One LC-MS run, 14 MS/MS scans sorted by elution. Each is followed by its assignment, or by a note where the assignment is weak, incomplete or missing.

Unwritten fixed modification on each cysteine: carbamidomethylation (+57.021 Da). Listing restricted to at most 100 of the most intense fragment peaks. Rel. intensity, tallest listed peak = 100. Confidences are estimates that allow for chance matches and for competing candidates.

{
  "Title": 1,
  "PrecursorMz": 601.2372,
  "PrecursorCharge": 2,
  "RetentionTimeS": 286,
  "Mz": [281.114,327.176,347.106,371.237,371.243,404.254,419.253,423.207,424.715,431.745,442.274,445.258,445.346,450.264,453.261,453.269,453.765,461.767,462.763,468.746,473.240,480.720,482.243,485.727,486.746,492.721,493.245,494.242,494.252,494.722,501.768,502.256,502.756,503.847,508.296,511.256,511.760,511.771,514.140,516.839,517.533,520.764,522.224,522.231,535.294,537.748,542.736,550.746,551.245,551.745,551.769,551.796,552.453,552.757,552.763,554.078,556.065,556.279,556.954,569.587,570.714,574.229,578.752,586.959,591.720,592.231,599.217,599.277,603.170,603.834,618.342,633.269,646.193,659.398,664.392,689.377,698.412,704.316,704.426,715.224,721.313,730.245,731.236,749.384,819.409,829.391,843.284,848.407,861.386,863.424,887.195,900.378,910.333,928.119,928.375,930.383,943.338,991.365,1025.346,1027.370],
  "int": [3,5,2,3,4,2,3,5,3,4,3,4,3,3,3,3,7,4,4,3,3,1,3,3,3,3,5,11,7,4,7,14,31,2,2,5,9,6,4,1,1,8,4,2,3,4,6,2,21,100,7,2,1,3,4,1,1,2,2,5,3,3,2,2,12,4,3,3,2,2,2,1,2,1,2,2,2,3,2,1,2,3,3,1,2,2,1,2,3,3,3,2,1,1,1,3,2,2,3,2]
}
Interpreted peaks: 592.23 precursor-H2O^2, 1027.37 b9, 843.28 b7
Top hit: QMSSQNS(+79.97)PSR (confidence 0.25); QMS(+79.97)SQNSPSR (confidence 0.15); QMSS(+79.97)QNSPSR (confidence 0.10); QMSSQNSPS(+79.97)R (confidence 0.05)
The doubt is over which residue is modified.

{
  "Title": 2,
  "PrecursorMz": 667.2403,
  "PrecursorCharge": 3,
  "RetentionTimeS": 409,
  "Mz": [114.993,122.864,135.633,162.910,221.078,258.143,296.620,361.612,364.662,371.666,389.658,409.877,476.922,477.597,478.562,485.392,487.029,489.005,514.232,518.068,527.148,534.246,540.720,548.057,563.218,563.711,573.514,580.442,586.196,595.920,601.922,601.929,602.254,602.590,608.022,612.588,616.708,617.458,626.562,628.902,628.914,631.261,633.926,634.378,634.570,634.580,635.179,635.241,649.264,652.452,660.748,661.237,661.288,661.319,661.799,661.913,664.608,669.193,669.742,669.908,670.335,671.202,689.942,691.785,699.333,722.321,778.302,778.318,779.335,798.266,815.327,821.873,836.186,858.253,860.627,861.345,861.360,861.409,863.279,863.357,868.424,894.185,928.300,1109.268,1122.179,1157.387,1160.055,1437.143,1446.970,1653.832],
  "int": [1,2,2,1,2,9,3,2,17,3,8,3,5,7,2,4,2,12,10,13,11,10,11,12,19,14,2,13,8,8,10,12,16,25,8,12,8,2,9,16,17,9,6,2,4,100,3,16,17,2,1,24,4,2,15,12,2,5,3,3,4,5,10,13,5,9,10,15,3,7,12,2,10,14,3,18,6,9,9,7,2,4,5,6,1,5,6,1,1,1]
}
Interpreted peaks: 634.58 precursor-H3PO4^3, 661.24 precursor-H2O^3, 861.35 y7-H3PO4, 649.26 y5, 364.66 b6-NH3^2, 778.32 y6, 858.25 y13^2, 534.25 y4, 631.26 y5-H2O, 258.14 y2-H2O, 389.66 y6^2, 798.27 b12^2, 1157.39 y9-H3PO4
Top hit: KRSEDES(+79.97)ET(+79.97)EDEEEK (confidence 0.75); KRS(+79.97)EDESET(+79.97)EDEEEK (confidence 0.15); KRS(+79.97)EDES(+79.97)ETEDEEEK (confidence 0.05)
The doubt is over which residue is modified.

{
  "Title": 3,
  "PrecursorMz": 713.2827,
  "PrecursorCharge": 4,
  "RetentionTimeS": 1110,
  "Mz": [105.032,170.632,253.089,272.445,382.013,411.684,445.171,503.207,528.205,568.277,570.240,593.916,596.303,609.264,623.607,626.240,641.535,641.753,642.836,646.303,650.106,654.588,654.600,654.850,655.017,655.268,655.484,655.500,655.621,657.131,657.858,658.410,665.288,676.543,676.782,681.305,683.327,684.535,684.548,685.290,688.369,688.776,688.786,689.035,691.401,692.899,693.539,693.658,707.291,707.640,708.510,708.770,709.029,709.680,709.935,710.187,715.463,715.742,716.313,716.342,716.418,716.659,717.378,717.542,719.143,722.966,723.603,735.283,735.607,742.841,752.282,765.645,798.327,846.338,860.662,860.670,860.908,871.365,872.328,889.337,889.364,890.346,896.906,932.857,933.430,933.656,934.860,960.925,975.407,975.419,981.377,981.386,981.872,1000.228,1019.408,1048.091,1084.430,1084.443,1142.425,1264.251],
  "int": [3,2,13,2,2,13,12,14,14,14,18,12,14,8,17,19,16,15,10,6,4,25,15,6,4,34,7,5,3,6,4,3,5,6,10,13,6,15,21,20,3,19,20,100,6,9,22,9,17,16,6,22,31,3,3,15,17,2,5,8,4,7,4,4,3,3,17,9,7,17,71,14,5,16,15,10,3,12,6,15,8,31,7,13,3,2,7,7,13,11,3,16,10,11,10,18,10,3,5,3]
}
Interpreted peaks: 752.28 b6, 709.03 precursor-NH3^4, 654.59 y17^3, 708.77 precursor-H2O^4, 688.79 precursor-H3PO4^4, 570.24 b15^3, 846.34 b15-NH3^2, 981.39 y17^2, 889.34 b7, 528.21 y8^2, 932.86 y16^2, 445.17 b7^2, 889.36 b16-H2O^2, 872.33 b7-NH3, 1142.43 y9
Top hit: DRDYSDHPSGGSYRDSYESY(+79.97)GNSR (confidence 0.20); DRDYSDHPSGGSY(+79.97)RDSYESYGNSR (confidence 0.15); DRDYSDHPSGGSYRDSY(+79.97)ESYGNSR (confidence 0.15)
The doubt is over which residue is modified.

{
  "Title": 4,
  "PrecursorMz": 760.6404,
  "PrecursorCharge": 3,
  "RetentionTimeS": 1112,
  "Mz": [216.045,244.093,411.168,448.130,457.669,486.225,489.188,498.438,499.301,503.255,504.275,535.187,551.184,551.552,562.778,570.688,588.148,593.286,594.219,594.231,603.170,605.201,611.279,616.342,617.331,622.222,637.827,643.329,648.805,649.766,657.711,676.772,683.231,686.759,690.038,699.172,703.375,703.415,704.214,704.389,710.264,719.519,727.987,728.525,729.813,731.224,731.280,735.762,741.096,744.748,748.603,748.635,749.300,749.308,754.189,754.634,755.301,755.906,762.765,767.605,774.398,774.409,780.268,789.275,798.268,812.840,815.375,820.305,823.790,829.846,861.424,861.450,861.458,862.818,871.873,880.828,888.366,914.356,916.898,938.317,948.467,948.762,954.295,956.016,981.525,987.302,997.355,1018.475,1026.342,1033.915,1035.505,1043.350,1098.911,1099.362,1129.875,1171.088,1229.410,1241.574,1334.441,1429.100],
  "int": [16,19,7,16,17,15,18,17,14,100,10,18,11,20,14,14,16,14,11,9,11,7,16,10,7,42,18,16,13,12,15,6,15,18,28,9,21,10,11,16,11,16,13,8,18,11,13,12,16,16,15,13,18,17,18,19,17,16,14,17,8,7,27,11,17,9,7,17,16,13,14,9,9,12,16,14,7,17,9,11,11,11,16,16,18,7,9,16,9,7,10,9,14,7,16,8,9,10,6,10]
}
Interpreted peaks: 503.26 y5, 622.22 b6, 703.38 y7, 754.63 precursor-H2O^3, 1018.48 y11-NH3, 611.28 b7-H3PO4, 486.23 y5-NH3, 829.85 y17^2, 727.99 precursor-H3PO4^3, 648.81 y14^2, 948.47 y10, 551.18 b5, 1035.51 y11, 616.34 y6, 861.45 y9, 594.23 a6, 605.20 b6-NH3, 774.41 y8
Top hit: SQS(+79.97)PAASDCSSSSSSASLPSSGR (confidence 0.70); S(+79.97)QSPAASDCSSSSSSASLPSSGR (confidence 0.30)
The doubt is over which residue is modified.

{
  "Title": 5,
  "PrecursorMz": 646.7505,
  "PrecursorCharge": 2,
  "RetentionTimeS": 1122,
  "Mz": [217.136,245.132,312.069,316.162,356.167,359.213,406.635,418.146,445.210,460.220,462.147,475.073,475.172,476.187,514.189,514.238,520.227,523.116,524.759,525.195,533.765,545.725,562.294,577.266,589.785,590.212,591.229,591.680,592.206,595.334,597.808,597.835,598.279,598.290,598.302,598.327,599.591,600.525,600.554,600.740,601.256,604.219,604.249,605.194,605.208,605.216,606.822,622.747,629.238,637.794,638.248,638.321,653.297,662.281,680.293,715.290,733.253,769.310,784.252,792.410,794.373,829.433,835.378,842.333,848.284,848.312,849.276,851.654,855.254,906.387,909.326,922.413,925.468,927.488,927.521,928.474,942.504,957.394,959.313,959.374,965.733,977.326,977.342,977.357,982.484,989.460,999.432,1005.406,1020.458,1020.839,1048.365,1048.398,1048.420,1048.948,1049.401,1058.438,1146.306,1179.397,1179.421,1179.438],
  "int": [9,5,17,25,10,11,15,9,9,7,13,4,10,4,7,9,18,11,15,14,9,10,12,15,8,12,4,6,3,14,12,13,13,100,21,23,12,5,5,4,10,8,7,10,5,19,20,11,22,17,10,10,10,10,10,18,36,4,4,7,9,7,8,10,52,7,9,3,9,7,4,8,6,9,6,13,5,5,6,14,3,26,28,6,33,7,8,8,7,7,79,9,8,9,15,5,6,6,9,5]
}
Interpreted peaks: 1048.37 y8, 848.28 y6, 733.25 y5, 977.33 y7, 590.21 y9^2, 475.17 y3, 445.21 b4, 418.15 y2, 217.14 a2, 604.22 y4, 1179.40 y9, 959.31 y7-H2O, 245.13 b2
Top hit: LMAEDEEGY(+79.97)R (confidence 0.99)

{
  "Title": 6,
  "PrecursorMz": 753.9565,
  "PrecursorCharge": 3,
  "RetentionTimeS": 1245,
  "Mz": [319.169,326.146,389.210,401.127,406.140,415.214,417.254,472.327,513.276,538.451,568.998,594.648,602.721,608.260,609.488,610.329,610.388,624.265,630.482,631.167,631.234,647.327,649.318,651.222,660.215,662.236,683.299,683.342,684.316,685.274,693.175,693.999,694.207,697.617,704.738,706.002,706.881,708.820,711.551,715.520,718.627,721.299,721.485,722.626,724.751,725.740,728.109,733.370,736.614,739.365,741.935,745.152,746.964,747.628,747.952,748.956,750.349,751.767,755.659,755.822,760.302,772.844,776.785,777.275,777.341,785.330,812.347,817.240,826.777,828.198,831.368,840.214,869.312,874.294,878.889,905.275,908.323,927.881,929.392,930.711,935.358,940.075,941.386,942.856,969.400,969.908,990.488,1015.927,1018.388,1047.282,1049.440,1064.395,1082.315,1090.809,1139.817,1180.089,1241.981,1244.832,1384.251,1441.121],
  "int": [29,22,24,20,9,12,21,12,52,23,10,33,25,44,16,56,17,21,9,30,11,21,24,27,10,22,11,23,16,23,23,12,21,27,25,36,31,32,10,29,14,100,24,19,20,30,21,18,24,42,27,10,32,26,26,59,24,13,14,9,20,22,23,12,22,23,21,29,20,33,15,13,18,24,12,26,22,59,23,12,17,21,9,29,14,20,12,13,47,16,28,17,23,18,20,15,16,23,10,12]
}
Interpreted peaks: 721.30 precursor-H3PO4^3, 610.33 y6, 513.28 y5, 1018.39 y18^2, 747.95 precursor-H2O^3, 874.29 b15^2, 776.79 b14-H3PO4^2, 777.34 y7, 326.15 b3, 760.30 y7-NH3, 969.91 y18-H3PO4^2+i, 969.40 y18-H3PO4^2, 751.77 y13^2, 990.49 y10-H3PO4
Top hit: SHTPSFTSCS(+79.97)SSHS(+79.97)PPGPSR (confidence 0.30); SHTPSFTSCSS(+79.97)SHS(+79.97)PPGPSR (confidence 0.15); SHTPSFTSCSSS(+79.97)HS(+79.97)PPGPSR (confidence 0.15); SHTPSFTS(+79.97)CSSSHS(+79.97)PPGPSR (confidence 0.10)
The doubt is over which residue is modified.

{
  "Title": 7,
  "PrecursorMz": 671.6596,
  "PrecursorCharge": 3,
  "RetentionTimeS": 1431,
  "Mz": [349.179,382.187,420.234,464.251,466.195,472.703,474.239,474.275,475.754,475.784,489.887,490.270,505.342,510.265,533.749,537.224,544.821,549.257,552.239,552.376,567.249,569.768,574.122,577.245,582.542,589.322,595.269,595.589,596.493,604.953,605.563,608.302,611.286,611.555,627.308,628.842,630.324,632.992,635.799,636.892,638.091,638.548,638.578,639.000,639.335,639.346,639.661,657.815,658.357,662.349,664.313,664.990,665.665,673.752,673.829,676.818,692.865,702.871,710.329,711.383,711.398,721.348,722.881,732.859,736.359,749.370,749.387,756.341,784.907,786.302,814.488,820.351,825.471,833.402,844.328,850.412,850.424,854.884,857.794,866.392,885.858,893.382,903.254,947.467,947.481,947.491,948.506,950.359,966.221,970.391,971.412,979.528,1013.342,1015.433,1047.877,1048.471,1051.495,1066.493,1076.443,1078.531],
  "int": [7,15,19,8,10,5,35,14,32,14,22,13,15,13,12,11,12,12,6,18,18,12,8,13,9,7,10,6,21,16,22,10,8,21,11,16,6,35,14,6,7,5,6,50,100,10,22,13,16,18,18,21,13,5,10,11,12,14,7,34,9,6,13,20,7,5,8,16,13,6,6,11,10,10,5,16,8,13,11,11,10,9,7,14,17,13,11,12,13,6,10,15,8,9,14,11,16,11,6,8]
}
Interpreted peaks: 639.34 precursor-H3PO4^3+i, 639.00 precursor-H3PO4^3, 474.24 y9^2, 711.38 b7-H3PO4, 732.86 b13^2, 420.23 b8-H3PO4^2, 662.35 y6, 947.48 y9, 702.87 y13^2, 665.67 precursor-H2O^3, 549.26 y5, 533.75 b9^2, 1048.47 b9-H2O, 1066.49 b9, 833.40 y8-NH3, 850.42 y8, 749.39 y7, 349.18 y3
Top hit: LS(+79.97)RGDSLKEPTSIAESSR (confidence 0.85); LSRGDS(+79.97)LKEPTSIAESSR (confidence 0.10)
The doubt is over which residue is modified.

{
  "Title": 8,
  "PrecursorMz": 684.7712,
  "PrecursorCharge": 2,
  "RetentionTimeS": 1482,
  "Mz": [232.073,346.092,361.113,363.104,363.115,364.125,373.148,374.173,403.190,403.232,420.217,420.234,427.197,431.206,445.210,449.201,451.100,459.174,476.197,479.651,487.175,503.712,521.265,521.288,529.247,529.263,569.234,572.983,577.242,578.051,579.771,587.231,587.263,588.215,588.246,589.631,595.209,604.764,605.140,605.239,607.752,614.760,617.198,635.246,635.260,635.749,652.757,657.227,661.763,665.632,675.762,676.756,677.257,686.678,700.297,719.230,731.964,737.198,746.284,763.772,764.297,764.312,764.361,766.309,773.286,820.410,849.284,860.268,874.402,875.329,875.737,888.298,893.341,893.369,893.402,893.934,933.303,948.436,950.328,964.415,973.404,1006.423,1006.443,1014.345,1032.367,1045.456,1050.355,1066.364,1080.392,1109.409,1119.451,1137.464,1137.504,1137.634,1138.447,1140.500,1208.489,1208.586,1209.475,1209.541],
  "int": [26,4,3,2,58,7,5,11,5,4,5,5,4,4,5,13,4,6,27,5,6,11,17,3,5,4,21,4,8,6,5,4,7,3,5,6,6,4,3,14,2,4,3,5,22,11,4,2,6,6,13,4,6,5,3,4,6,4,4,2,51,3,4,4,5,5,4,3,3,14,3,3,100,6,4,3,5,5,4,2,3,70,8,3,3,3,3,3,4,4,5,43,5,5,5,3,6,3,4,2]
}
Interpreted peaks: 893.34 y7, 1006.42 y8, 363.12 b3, 764.30 y6, 1137.46 y9, 476.20 b4, 232.07 b2, 569.23 y9^2, 521.27 y5, 605.24 b5, 875.33 y7-H2O, 675.76 precursor-H2O^2, 503.71 y8^2, 374.17 int MLE, 577.24 a5, 1208.49 y10, 445.21 int AMLE, 403.19 y4-NH3, 1119.45 y9-H2O, 420.22 y4, 604.76 y10^2, 587.23 b5-H2O, 746.28 y6-H2O, 617.20 int MLEY(+79.97), 1050.36 b8, 1032.37 b8-H2O
Top hit: CAMLEY(+79.97)TTGSR (confidence 0.99)

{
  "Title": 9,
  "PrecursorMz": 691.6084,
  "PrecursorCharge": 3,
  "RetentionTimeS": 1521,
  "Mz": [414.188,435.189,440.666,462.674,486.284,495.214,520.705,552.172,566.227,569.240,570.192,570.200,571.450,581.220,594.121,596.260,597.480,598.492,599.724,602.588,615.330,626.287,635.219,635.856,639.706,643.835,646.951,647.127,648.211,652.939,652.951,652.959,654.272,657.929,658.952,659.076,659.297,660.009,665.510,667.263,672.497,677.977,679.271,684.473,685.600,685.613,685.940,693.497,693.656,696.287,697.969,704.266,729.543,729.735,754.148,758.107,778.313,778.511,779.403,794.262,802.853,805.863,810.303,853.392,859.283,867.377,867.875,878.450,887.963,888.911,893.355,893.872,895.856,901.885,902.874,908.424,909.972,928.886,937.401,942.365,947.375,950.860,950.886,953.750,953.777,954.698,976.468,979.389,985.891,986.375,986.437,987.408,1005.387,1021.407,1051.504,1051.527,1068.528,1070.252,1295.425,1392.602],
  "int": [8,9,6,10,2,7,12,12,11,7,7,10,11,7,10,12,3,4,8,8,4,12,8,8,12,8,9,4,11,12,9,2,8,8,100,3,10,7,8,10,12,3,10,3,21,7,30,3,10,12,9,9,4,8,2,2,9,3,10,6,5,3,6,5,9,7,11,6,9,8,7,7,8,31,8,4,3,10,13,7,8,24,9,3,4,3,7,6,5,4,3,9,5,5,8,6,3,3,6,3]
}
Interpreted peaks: 658.95 precursor-H3PO4^3, 901.89 y15-H3PO4^2, 685.94 precursor-NH3^3, 950.86 y15^2, 685.60 precursor-H2O^3, 937.40 y16-H3PO4^2, 552.17 b5-H2O, 639.71 b11-NH3^2, 648.21 b11^2, 867.88 y14^2+i, 462.67 b8-H3PO4^2, 1051.50 y9, 729.74 b12^2, 942.37 y15-NH3^2, 976.47 y8-H2O, 867.38 y14^2, 794.26 b13^2, 1295.43 b11, 802.85 y13^2, 986.38 y16^2, 615.33 y5, 486.28 y4
Top hit: TAS(+79.97)ETRS(+79.97)EGSEYEEIPK (confidence 0.25); TAS(+79.97)ETRSEGS(+79.97)EYEEIPK (confidence 0.20); TAS(+79.97)ET(+79.97)RSEGSEYEEIPK (confidence 0.10); TAS(+79.97)ETRSEGSEY(+79.97)EEIPK (confidence 0.10)
The doubt is over which residue is modified.

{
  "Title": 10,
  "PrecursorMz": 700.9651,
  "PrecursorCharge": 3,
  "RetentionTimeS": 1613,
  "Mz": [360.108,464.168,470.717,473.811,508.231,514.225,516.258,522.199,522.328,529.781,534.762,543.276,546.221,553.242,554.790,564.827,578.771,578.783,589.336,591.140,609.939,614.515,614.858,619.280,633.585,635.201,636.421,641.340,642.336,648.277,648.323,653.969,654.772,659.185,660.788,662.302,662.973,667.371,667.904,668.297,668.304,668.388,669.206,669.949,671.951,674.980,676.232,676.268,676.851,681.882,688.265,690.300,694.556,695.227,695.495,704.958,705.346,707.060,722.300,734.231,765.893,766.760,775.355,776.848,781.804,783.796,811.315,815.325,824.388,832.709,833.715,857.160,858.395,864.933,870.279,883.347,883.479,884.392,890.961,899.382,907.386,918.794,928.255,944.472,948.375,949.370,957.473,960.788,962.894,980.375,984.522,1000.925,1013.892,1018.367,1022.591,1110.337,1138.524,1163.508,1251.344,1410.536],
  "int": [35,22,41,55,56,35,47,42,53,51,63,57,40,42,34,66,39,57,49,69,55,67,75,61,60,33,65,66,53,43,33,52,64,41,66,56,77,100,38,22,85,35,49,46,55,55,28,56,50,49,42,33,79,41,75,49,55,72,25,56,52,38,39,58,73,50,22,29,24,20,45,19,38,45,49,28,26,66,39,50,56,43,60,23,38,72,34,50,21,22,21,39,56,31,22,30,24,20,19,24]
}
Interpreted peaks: 667.37 y6, 668.30 precursor-H3PO4^3, 641.34 y12^2, 534.76 y10-NH3^2, 543.28 y10^2, 907.39 y16^2, 671.95 y18^3, 775.36 y14^2, 858.40 y16-H3PO4^2, 635.20 b6-H2O, 962.89 y17-H2O^2
Top hit: SAES(+79.97)PTS(+79.97)PVTSETGSTFKK (confidence 0.50); SAES(+79.97)PT(+79.97)SPVTSETGSTFKK (confidence 0.20); SAESPT(+79.97)S(+79.97)PVTSETGSTFKK (confidence 0.10)
The doubt is over which residue is modified.

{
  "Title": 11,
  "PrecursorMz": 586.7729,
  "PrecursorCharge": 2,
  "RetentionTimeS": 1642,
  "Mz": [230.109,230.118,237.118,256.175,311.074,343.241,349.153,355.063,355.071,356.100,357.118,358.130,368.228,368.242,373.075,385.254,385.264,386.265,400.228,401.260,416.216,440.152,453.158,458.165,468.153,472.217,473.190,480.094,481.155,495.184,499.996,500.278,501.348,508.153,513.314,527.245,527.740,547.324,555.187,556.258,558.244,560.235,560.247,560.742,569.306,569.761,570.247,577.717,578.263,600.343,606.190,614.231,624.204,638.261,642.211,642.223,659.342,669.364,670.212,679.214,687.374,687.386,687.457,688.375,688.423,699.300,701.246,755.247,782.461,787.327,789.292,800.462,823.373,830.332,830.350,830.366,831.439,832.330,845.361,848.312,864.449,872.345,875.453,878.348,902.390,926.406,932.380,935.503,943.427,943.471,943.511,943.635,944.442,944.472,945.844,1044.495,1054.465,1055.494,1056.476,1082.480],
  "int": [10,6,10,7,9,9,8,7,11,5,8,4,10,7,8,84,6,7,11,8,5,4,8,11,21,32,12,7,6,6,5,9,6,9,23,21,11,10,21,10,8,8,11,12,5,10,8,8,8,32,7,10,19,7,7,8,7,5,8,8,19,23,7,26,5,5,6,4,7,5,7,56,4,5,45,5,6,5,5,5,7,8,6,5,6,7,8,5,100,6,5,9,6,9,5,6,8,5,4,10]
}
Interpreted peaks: 800.46 y7, 600.34 y5, 513.31 y4, 555.19 b4-H2O, 468.15 b3-H2O, 687.37 y6, 458.17 a3, 355.07 b2-H2O, 400.23 y3, 373.08 b2, 578.26 precursor-NH3^2, 642.22 b5-H2O, 782.46 y7-H2O, 669.36 y6-H2O
Top hit: EY(+79.97)LSSLQPR (confidence 0.99)

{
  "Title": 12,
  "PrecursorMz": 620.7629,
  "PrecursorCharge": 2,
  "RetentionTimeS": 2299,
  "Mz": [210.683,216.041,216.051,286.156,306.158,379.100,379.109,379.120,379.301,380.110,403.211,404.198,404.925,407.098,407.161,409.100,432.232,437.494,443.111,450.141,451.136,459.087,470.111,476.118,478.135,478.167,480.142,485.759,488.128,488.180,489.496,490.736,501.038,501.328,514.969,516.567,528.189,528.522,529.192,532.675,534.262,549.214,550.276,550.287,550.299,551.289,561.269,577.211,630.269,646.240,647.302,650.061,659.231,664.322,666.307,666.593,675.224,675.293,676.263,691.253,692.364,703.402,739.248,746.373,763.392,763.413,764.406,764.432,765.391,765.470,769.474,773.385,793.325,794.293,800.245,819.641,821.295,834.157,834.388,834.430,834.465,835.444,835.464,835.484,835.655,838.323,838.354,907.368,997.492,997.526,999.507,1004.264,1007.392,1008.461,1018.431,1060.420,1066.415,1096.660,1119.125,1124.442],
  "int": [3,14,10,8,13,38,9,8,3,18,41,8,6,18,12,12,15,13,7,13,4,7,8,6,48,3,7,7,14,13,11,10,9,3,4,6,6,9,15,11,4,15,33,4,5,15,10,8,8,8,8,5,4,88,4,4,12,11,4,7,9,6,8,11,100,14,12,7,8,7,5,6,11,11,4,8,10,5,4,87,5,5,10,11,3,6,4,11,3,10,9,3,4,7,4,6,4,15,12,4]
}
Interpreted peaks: 763.39 y6, 664.32 y5, 834.43 y7, 478.14 b3, 403.21 y3, 550.28 y4, 407.10 b2, 549.21 a4, 216.04 a1, 306.16 y2, 450.14 a3, 746.37 y6-NH3, 490.74 y8-NH3^2, 821.30 b6-NH3, 379.11 a2, 647.30 y5-NH3, 577.21 b4, 691.25 b5, 838.32 b6, 1066.42 b8, 997.49 y8
Top hit: Y(+79.97)YAVNFPMR (confidence 0.95)

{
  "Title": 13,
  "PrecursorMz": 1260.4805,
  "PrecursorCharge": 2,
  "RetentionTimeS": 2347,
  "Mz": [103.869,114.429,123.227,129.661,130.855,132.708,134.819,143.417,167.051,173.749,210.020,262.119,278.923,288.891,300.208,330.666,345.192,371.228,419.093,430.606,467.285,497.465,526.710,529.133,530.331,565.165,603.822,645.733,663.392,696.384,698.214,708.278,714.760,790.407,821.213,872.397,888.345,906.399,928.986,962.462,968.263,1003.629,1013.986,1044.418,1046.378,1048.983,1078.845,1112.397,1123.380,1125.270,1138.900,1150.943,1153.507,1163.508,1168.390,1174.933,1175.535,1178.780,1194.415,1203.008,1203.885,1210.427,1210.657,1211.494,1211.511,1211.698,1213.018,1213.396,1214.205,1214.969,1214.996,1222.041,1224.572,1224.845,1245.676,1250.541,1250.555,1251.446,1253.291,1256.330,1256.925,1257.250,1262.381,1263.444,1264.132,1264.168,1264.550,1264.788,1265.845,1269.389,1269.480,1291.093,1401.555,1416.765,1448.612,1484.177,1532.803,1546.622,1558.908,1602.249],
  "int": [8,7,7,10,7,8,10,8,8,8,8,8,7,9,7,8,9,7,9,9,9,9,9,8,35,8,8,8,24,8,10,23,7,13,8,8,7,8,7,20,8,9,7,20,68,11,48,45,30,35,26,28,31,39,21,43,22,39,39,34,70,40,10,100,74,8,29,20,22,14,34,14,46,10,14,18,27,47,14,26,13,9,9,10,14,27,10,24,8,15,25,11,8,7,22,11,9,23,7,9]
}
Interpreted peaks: 1211.49 precursor-H3PO4^2, 1251.45 precursor-H2O^2, 1163.51 y9, 530.33 y4, 1250.56 y10, 1138.90 y18^2, 1546.62 y12, 708.28 b7, 1448.61 y12-H3PO4, 790.41 y6
Top hit: TAAGEYDS(+79.97)VS(+79.97)ESEDEEMLEIR (confidence 0.65); T(+79.97)AAGEYDSVS(+79.97)ESEDEEMLEIR (confidence 0.10)
The doubt is over which residue is modified.

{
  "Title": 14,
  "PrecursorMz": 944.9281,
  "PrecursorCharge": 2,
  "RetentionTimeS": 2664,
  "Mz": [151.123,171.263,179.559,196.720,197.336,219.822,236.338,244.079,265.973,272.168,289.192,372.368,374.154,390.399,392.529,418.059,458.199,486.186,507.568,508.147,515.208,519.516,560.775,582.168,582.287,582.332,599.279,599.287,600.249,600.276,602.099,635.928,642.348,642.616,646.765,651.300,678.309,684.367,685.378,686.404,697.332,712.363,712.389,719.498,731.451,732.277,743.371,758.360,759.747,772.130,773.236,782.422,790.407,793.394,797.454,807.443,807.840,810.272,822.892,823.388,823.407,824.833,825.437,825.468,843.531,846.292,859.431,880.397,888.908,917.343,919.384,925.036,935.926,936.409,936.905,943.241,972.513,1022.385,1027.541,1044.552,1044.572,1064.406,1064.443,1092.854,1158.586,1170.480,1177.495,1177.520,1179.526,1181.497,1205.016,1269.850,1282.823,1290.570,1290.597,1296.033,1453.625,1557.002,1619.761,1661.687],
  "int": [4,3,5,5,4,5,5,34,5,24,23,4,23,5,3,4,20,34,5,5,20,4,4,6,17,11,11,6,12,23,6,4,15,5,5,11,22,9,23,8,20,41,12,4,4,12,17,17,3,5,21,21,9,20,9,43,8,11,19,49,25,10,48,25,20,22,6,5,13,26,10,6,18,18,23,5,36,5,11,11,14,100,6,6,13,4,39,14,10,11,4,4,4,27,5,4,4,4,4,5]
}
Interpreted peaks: 1064.41 y8, 823.39 y13^2, 825.44 b7, 807.44 b7-H2O, 712.36 b6, 1177.50 y9, 972.51 b8, 486.19 b4, 1290.57 y10, 917.34 y7, 272.17 y2, 936.91 precursor-NH3^2+i, 846.29 y6, 515.21 y3, 458.20 a4, 936.41 precursor-NH3^2, 935.93 precursor-H2O^2, 1158.59 b10, 599.28 b5, 684.37 a6, 797.45 a7
Top hit: NENQLIIFADDTY(+79.97)PR (confidence 0.99)

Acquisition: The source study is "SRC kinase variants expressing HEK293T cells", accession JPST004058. The sample analysed here came from Homo sapiens. HEK293T cells expressing GFP-fused SRC kinase domain variants were compared with GFP-only control cells. Phosphopeptides were enriched and analysed by phosphoproteomics to study the effects of the variants. Experimental condition: strain: HEK293T; material: cell lysate; extract: TiO2 phosphopeptide enrichment. Enzymatic digestion was performed using trypsin.